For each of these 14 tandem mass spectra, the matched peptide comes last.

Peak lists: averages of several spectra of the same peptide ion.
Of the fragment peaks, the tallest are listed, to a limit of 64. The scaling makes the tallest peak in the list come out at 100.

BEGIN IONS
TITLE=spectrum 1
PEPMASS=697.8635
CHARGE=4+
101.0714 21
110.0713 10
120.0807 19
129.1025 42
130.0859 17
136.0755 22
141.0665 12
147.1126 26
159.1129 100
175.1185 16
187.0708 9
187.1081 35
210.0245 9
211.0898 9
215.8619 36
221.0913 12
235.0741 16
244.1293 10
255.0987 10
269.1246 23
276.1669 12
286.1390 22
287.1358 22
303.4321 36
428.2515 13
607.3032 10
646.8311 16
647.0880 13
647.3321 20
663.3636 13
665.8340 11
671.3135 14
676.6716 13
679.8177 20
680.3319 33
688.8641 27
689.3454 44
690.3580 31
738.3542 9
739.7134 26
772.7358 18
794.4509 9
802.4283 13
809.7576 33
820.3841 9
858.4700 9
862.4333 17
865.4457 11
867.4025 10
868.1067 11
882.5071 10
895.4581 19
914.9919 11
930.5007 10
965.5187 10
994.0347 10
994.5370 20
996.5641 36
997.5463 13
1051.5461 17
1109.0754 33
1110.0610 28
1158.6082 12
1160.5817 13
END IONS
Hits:
#1 SVGTQVDDGTLEVRVNSALSKDEQIK: 0.90
Matched intensity: 37% | Bond coverage: 9 of 25
Fragment assignments: {"immonium Q": 101.07, "y1-H2O+": 129.10, "y1-NH3+": 130.09, "y1+": 147.11, "a2+": 159.11, "b2+": 187.11, "b3+": 244.13, "internal GTQ-H2O": 269.12, "internal GTQ": 287.14, "y20+++": 739.71, "y21+++": 772.74, "y15++": 858.47, "y24+++": 868.11, "y17++": 965.52, "y18++": 994.03, "y18++ M+1": 994.54, "y19++": 1051.55, "y20++": 1109.08, "y21++": 1158.61}

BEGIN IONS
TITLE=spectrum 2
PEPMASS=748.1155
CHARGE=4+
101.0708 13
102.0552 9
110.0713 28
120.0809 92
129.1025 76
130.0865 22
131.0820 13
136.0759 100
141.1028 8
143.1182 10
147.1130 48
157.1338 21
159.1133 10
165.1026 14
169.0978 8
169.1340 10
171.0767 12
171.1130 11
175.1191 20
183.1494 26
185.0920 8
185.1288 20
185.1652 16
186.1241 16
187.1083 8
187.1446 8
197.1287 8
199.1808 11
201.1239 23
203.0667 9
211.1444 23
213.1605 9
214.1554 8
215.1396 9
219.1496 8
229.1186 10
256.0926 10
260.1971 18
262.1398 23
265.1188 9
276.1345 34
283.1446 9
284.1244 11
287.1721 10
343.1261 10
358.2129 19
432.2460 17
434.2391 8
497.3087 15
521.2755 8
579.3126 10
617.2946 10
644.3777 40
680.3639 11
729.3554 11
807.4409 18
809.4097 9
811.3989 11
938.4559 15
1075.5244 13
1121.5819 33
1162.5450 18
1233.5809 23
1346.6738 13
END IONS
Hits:
#1 TGKPIFYTSADSVFQIAC(cam)HEGTFGLDK: 0.90
Matched intensity: 49% | Bond coverage: 9 of 26
Fragment assignments: {"immonium Q": 101.07, "immonium E": 102.06, "immonium H": 110.07, "immonium F": 120.08, "y1-H2O+": 129.10, "y1-NH3+": 130.09, "a2+": 131.08, "immonium Y": 136.08, "y1+": 147.11, "y2+": 262.14, "b3+": 287.17, "internal PIF": 358.21, "y4+": 432.25, "b5+": 497.31, "internal PIFY": 521.28, "y5+": 579.31, "b6+": 644.38, "y6+": 680.36, "b7+": 807.44}

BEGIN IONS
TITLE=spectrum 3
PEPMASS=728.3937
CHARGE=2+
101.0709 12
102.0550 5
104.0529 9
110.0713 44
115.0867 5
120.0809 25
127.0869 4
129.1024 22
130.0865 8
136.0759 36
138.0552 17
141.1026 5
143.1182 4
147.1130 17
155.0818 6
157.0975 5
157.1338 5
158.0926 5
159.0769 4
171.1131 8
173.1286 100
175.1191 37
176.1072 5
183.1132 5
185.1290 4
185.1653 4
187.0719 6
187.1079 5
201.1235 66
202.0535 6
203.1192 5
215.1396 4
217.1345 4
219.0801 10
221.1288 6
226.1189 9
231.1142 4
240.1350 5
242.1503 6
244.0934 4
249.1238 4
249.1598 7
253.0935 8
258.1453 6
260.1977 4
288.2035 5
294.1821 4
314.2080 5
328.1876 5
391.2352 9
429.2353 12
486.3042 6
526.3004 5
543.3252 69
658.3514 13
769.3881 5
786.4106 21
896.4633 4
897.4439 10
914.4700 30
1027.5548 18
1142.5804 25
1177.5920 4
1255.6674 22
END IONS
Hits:
#1 TVLDIQQDGPTIR: 0.99
Matched intensity: 59% | Bond coverage: 10 of 12
Fragment assignments: {"immonium Q": 101.07, "internal GP-CO": 127.09, "internal GP": 155.08, "y1-NH3+": 158.09, "a2+": 173.13, "y1+": 175.12, "b2-H2O+": 183.11, "b2+": 201.12, "internal TI": 215.14, "internal IQ": 242.15, "internal QD": 244.09, "y2+": 288.20, "b3+": 314.21, "internal VLD": 328.19, "b4+": 429.24, "y4+": 486.30, "y5-NH3+": 526.30, "y5+": 543.33, "y6+": 658.35, "y7-NH3+": 769.39, "y7+": 786.41, "y8-NH3+": 897.44, "y8+": 914.47, "y9+": 1027.55, "y10+": 1142.58, "y11+": 1255.67}

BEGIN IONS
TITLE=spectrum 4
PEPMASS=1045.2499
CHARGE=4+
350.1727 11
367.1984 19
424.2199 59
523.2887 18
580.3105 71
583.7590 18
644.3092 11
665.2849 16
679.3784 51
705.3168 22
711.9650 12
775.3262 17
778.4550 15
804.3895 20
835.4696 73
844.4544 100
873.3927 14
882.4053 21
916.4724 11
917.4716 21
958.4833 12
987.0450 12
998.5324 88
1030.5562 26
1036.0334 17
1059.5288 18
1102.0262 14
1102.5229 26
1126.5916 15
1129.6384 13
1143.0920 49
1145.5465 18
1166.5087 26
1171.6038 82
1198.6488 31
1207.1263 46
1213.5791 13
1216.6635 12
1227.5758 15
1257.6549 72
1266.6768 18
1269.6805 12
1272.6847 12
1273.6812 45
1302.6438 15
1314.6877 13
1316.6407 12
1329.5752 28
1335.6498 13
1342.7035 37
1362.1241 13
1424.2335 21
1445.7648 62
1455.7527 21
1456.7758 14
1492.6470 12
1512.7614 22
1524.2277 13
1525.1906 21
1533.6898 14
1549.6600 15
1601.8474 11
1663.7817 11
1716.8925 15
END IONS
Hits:
#1 TASSGDYN(deam)KN(deam)QYYGITAGPAYRINDWASIYGVVGVGYGK: 0.90
Matched intensity: 47% | Bond coverage: 17 of 38
Fragment assignments: {"y3-NH3+": 350.17, "y3+": 367.20, "y4+": 424.22, "y5+": 523.29, "y6+": 580.31, "y7+": 679.38, "y8+": 778.46, "y9+": 835.47, "y10+": 998.53, "y21++": 1143.09, "y22++": 1171.60, "y12+": 1198.65, "y23++": 1207.13, "y24++": 1257.65, "y13+": 1269.68, "y26++": 1342.70, "b25++": 1362.12, "y27++": 1424.23, "b28-H2O++": 1525.19}

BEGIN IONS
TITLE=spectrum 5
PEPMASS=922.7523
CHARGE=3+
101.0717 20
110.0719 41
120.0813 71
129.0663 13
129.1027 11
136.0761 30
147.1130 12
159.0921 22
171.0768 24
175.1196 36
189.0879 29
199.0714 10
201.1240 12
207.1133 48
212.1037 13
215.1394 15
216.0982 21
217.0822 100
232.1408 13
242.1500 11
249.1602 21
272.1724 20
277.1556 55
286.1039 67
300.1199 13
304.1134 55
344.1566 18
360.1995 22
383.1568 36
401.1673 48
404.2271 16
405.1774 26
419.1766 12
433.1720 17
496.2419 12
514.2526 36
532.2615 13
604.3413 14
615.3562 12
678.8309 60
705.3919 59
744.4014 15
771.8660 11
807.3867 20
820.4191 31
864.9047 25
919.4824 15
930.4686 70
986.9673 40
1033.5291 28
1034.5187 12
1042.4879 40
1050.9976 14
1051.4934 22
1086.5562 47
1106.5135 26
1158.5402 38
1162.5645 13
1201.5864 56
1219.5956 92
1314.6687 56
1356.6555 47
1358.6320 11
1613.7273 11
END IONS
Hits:
#1 TDSFSQQMLDAWHGENVDTSLTQR: 0.99
Matched intensity: 63% | Bond coverage: 18 of 23
Fragment assignments: {"immonium Q": 101.07, "immonium H": 110.07, "immonium F": 120.08, "immonium W": 159.09, "y1+": 175.12, "a2+": 189.09, "b2-H2O+": 199.07, "internal SL": 201.12, "internal LT": 215.14, "internal SQ": 216.10, "b2+": 217.08, "b3-H2O+": 286.10, "b3+": 304.11, "internal SQQ": 344.16, "y3+": 404.23, "b4-H2O+": 433.17, "y5+": 604.34, "y12++": 678.83, "y6+": 705.39, "y13++": 771.87, "y14++": 807.39, "y7+": 820.42, "y15++": 864.90, "y8+": 919.48, "y17++": 986.97, "y9+": 1033.53, "y9+ M+1": 1034.52, "y18-NH3++": 1042.49, "y18++": 1051.00, "y18++ M+1": 1051.49, "y19-NH3++": 1106.51, "y20++": 1158.54, "y10+": 1162.56, "y11-H2O+": 1201.59, "y11+": 1219.60, "y12+": 1356.66}

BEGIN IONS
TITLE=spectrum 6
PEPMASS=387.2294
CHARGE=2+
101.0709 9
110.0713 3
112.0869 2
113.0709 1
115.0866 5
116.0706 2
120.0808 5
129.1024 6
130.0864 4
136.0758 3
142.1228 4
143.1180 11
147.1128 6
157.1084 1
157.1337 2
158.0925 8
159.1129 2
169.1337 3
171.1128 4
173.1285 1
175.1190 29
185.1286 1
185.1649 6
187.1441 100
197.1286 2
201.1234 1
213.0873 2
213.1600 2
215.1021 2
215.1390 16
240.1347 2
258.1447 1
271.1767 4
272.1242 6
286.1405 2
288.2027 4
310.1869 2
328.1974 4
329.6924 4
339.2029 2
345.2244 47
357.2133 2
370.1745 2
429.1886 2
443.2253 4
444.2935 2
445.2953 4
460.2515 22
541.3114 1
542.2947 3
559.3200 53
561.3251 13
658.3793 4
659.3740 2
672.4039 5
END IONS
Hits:
#1 TLVDGIR: 0.99
Matched intensity: 77% | Bond coverage: 6 of 6
Fragment assignments: {"immonium R-NH3": 112.09, "internal GI-CO": 143.12, "y1-H2O+": 157.11, "y1-NH3+": 158.09, "internal GI": 171.11, "y1+": 175.12, "internal LV-CO": 185.16, "a2+": 187.14, "b2-H2O+": 197.13, "internal LV": 213.16, "internal VD": 215.10, "b2+": 215.14, "y2-NH3+": 271.18, "internal VDG": 272.12, "internal DGI": 286.14, "y2+": 288.20, "y3-NH3+": 328.20, "y3+": 345.22, "y4-NH3+": 443.23, "y4+": 460.25, "y5-H2O+": 541.31, "y5-NH3+": 542.29, "y5+": 559.32, "y6+": 672.40}

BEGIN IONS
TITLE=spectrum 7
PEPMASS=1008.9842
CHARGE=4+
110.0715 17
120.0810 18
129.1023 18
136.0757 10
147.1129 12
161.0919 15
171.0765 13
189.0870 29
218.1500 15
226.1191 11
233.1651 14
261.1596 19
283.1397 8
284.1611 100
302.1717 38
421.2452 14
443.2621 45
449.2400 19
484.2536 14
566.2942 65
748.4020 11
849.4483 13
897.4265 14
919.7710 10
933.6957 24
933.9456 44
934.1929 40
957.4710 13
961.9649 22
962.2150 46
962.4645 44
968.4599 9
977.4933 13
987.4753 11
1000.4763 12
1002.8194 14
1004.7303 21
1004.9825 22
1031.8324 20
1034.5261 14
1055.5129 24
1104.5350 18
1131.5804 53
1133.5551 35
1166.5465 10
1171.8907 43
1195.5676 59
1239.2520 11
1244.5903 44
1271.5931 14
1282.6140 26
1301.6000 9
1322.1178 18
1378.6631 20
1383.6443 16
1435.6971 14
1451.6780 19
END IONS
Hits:
#1 STLFADSFASHLLTYGGEYYRQEQHPGGATTGFPQAK: 0.99
Matched intensity: 87% | Bond coverage: 19 of 36
Fragment assignments: {"immonium H": 110.07, "immonium F": 120.08, "y1-H2O+": 129.10, "immonium Y": 136.08, "y1+": 147.11, "a2+": 161.09, "b2-H2O+": 171.08, "b2+": 189.09, "y2+": 218.15, "internal PQ": 226.12, "internal LF-CO": 233.17, "internal LF": 261.16, "internal PGGA": 283.14, "b3-H2O+": 284.16, "b3+": 302.17, "a4+": 421.25, "y4+": 443.26, "b4+": 449.24, "y12++": 566.29, "y7+": 748.40, "y8+": 849.45, "y34++++": 933.70, "y34++++ M+1": 933.95, "y34++++ M+2": 934.19, "y35++++": 961.96, "y35++++ M+1": 962.22, "y35++++ M+2": 962.46, "b26+++": 1000.48, "y27+++": 1002.82, "precursor-NH3++++": 1004.73, "precursor-NH3++++ M+1": 1004.98, "y28+++": 1031.83, "y11+": 1034.53, "y29+++": 1055.51, "y30+++": 1104.54, "y12+": 1131.58, "y31+++": 1133.56, "y32+++": 1171.89, "y33+++": 1195.57, "y34+++": 1244.59, "y23++": 1271.59, "y24++": 1322.12, "y25++": 1378.66, "b25++": 1451.68}

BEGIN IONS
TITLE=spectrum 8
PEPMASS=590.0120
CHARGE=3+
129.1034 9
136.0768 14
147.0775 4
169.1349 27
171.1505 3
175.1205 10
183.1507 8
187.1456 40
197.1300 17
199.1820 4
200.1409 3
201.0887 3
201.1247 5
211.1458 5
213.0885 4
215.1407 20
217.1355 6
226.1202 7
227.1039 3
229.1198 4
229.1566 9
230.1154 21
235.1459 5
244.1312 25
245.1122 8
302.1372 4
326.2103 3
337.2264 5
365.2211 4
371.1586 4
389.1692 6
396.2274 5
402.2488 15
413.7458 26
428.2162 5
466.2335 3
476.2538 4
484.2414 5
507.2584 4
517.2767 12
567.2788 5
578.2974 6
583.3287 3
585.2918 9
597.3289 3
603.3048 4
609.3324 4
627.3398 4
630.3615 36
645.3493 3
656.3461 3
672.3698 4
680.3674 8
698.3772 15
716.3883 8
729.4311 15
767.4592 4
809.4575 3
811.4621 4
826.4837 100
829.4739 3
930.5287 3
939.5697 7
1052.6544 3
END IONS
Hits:
#1 TIISTEALLPVLDQVR: 0.99
Matched intensity: 61% | Bond coverage: 10 of 15
Fragment assignments: {"y1+": 175.12, "internal LP-CO": 183.15, "a2+": 187.15, "b2-H2O+": 197.13, "internal EA": 201.09, "internal IS": 201.12, "internal LP": 211.15, "b2+": 215.14, "internal LD": 229.12, "internal TEA": 302.14, "y6++": 365.22, "internal STEA": 389.17, "y3+": 402.25, "y7++": 413.75, "y4+": 517.28, "b6-H2O+": 627.34, "y5+": 630.36, "b6+": 645.35, "b7-H2O+": 698.38, "b7+": 716.39, "y6+": 729.43, "y7-NH3+": 809.46, "b8-H2O+": 811.46, "y7+": 826.48, "b8+": 829.47, "y8+": 939.57, "y9+": 1052.65}

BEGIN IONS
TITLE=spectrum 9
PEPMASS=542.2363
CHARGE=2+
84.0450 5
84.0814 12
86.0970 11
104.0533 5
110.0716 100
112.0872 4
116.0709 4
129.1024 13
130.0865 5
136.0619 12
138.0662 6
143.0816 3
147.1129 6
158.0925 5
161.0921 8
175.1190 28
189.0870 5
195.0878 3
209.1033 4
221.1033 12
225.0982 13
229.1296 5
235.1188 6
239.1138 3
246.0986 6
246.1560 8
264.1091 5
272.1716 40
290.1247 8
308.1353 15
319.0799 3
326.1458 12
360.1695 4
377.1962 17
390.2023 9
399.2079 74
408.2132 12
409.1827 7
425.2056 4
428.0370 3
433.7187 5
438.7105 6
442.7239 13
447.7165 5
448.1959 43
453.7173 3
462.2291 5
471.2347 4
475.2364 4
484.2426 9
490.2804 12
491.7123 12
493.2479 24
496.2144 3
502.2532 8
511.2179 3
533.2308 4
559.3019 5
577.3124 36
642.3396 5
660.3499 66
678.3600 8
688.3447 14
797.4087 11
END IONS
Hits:
#1 TSHT(ph)SIMAR: 0.90
#2 TSHTS(ph)IMAR: 0.10
Matched intensity: 68% | Bond coverage: 8 of 8
Fragment assignments for the first candidate: {"immonium L/I": 86.10, "immonium M": 104.05, "immonium H": 110.07, "immonium R-NH3": 112.09, "y1-NH3+": 158.09, "a2+": 161.09, "y1+": 175.12, "b2+": 189.09, "internal SH": 225.10, "y2-NH3+": 229.13, "y2+": 246.16, "b3-H2O+": 308.14, "internal HT(ph)": 319.08, "b3+": 326.15, "y3-NH3+": 360.17, "y3+": 377.20, "y7-H3PO4++": 399.21, "b4-H3PO4+": 409.18, "y8-H3PO4++": 442.72, "y7++": 448.20, "y4+": 490.28, "y8++": 491.71, "precursor-H3PO4++": 493.25, "b5-H3PO4+": 496.21, "precursor-H2O++": 533.23, "y5-H2O+": 559.30, "y5+": 577.31, "y6-H3PO4+": 660.35, "y7-H3PO4+": 797.41}

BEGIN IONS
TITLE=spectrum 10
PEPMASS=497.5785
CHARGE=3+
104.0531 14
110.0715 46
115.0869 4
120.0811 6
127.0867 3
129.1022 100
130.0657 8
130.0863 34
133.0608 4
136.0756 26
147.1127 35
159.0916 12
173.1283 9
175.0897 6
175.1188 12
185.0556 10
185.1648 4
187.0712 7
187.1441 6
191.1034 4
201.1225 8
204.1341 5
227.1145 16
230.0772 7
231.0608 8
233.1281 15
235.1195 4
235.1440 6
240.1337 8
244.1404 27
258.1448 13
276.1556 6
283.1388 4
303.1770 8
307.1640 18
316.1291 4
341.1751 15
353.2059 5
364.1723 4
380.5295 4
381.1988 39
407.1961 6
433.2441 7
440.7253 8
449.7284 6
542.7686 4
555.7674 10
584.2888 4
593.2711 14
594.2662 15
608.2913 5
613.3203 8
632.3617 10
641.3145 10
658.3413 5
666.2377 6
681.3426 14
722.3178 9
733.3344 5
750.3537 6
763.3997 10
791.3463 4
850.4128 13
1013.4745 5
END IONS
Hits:
#1 SRHPYKEWMEK: 0.99
Matched intensity: 65% | Bond coverage: 9 of 10
Fragment assignments: {"immonium M": 104.05, "immonium H": 110.07, "y1-H2O+": 129.10, "y2-NH3++": 130.07, "y1-NH3+": 130.09, "immonium Y": 136.08, "y1+": 147.11, "immonium W": 159.09, "b3++": 191.10, "b2-NH3+": 227.11, "internal HP": 235.12, "b2+": 244.14, "y2-H2O+": 258.14, "y2+": 276.16, "internal EW": 316.13, "a3+": 353.21, "b3-NH3+": 364.17, "b3+": 381.20, "y3+": 407.20, "b7-H2O++": 440.73, "b7++": 449.73, "b8++": 542.77, "y8++": 555.77, "y4+": 593.27, "b9++": 608.29, "a5+": 613.32, "b5+": 641.31, "y5+": 722.32, "y6+": 850.41, "y7+": 1013.47}

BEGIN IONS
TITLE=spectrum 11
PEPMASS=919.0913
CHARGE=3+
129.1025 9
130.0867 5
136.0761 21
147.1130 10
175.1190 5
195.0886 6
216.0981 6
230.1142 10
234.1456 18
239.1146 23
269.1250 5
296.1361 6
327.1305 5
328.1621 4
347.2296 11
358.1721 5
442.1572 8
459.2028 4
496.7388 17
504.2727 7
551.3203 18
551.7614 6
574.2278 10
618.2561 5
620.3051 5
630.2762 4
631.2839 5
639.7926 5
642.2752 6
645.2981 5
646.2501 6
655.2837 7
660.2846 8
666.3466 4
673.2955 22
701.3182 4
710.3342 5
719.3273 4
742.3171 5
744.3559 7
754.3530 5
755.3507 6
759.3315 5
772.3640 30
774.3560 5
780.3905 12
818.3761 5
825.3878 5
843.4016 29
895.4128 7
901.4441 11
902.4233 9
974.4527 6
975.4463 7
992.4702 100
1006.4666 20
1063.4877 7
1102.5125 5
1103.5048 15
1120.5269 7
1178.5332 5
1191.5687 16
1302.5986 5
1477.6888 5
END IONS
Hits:
#1 THGYDVVAYGNTGTQAQPDNDGFLSK: 0.99
Matched intensity: 83% | Bond coverage: 20 of 25
Fragment assignments: {"y1-H2O+": 129.10, "y1-NH3+": 130.09, "immonium Y": 136.08, "y1+": 147.11, "internal HG": 195.09, "internal NT": 216.10, "internal TQ": 230.11, "y2+": 234.15, "b2+": 239.11, "b3+": 296.14, "internal PDN": 327.13, "internal QAQ": 328.16, "y3+": 347.23, "internal GTQA": 358.17, "internal PDND": 442.16, "b4+": 459.20, "y9++": 496.74, "y5+": 551.32, "y10-H2O++": 551.76, "b5+": 574.23, "b12-NH3++": 631.28, "b12++": 639.79, "a6+": 645.30, "internal PDNDGF": 646.25, "b6-H2O+": 655.28, "y6+": 666.35, "b6+": 673.30, "b7-H2O+": 754.35, "b7+": 772.36, "y7+": 780.39, "b16++": 818.38, "b8-H2O+": 825.39, "b8+": 843.40, "y8+": 895.41, "y9-H2O+": 974.45, "y9-NH3+": 975.45, "y9+": 992.47, "b9+": 1006.47, "b10+": 1063.49, "y10-H2O+": 1102.51, "y10-NH3+": 1103.50, "y10+": 1120.53, "y11+": 1191.57, "y12-NH3+": 1302.60, "y14+": 1477.69}

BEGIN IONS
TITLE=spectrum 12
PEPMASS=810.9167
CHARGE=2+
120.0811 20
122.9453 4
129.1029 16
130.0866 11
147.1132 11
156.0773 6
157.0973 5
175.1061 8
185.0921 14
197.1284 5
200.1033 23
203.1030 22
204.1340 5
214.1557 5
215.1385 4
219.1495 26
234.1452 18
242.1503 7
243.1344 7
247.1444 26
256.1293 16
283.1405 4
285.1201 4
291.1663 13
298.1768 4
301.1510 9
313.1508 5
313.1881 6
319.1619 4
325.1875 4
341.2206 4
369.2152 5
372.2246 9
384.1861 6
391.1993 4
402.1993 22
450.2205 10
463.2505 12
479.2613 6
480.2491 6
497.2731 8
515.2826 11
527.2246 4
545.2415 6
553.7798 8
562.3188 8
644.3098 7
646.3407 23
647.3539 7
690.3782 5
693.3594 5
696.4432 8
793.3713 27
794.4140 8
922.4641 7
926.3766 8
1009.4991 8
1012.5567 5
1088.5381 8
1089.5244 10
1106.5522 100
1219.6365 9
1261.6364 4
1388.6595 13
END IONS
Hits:
#1 TTAQLPSGATMVNTTK: 0.99
Matched intensity: 56% | Bond coverage: 10 of 15
Fragment assignments: {"y1-H2O+": 129.10, "y1-NH3+": 130.09, "y1+": 147.11, "a2+": 175.11, "b2-H2O+": 185.09, "internal AQ": 200.10, "b2+": 203.10, "internal QL-CO": 214.16, "internal QL": 242.15, "b3-H2O+": 256.13, "internal TAQ-H2O": 283.14, "internal LPS": 298.18, "internal TAQ": 301.15, "internal PSGA": 313.15, "internal AQL": 313.19, "b4-H2O+": 384.19, "b4+": 402.20, "y4+": 463.25, "b5-H2O+": 497.27, "b5+": 515.28, "internal PSGATM": 545.24, "y11++": 553.78, "y5+": 562.32, "y6+": 693.36, "y7+": 794.41, "y9+": 922.46, "y10+": 1009.50, "y11-H2O+": 1088.54, "y11-NH3+": 1089.52, "y11+": 1106.55, "y12+": 1219.64}

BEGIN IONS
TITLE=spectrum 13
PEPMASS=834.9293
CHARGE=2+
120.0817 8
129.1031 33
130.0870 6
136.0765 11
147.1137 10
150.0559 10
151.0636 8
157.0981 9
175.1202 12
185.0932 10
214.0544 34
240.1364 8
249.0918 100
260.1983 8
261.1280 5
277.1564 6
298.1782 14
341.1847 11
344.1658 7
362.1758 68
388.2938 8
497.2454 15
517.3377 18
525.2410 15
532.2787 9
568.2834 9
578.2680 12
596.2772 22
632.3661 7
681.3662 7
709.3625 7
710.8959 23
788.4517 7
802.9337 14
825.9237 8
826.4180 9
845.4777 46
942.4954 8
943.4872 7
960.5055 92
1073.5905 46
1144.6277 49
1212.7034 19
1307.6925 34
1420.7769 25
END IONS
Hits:
#1 TM(ox)LYAIN(deam)GGVDEKLK: 0.99
Matched intensity: 88% | Bond coverage: 12 of 14
Fragment assignments: {"y1-H2O+": 129.10, "y1-NH3+": 130.09, "immonium Y": 136.08, "y1+": 147.11, "internal GV": 157.10, "b2-CH4SO+": 185.09, "b2+": 249.09, "y2+": 260.20, "internal M(ox)L": 261.13, "internal LY": 277.16, "b3-CH4SO+": 298.18, "b3-H2O+": 344.17, "b3+": 362.18, "y3+": 388.29, "a4+": 497.25, "y4+": 517.34, "b4+": 525.24, "b5-CH4SO+": 532.28, "a5+": 568.28, "b5-H2O+": 578.27, "b5+": 596.28, "y5+": 632.37, "a6+": 681.37, "b6+": 709.36, "y13++": 710.90, "y7+": 788.45, "precursor-CH4SO++": 802.93, "precursor-H2O++": 825.92, "precursor-NH3++": 826.42, "y8+": 845.48, "y9-H2O+": 942.50, "y9-NH3+": 943.49, "y9+": 960.51, "y10+": 1073.59, "y11+": 1144.63, "y12+": 1307.69, "y13+": 1420.78}

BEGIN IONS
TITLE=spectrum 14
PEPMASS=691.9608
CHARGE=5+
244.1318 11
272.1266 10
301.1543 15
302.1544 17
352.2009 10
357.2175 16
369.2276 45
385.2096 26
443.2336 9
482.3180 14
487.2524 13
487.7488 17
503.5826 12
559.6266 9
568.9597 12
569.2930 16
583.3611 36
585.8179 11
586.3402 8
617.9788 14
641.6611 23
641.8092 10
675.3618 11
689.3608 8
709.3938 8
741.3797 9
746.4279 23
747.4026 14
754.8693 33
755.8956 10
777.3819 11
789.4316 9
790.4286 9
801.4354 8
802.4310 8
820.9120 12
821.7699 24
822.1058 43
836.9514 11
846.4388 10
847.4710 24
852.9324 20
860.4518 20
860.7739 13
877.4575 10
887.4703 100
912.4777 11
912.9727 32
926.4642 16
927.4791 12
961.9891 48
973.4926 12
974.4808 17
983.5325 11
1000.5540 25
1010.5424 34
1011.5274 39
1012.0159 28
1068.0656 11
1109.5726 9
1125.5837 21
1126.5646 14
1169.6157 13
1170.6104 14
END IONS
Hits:
#1 TTGDKQAFHSAHVQPVFAVLDPVYTYTLPPR: 0.90
Matched intensity: 44% | Bond coverage: 13 of 30
Fragment assignments: {"internal DK": 244.13, "internal GDK": 301.15, "y3-NH3+": 352.20, "y3+": 369.23, "internal DKQA": 443.23, "y4+": 482.32, "b14+++": 503.58, "b16+++": 568.96, "b16+++ M+1": 569.29, "y5+": 583.36, "b17+++": 617.98, "b18+++": 641.66, "y6+": 746.43, "b14++": 754.87, "y7+": 847.47, "b16++": 852.93, "b17++": 926.46, "b18++": 961.99, "y8+": 1010.54, "b19++": 1011.53, "b19++ M+1": 1012.02, "b20++": 1068.07, "b21++": 1125.58}

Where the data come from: Origin (species): Escherichia coli. Acquired with HCD fragmentation.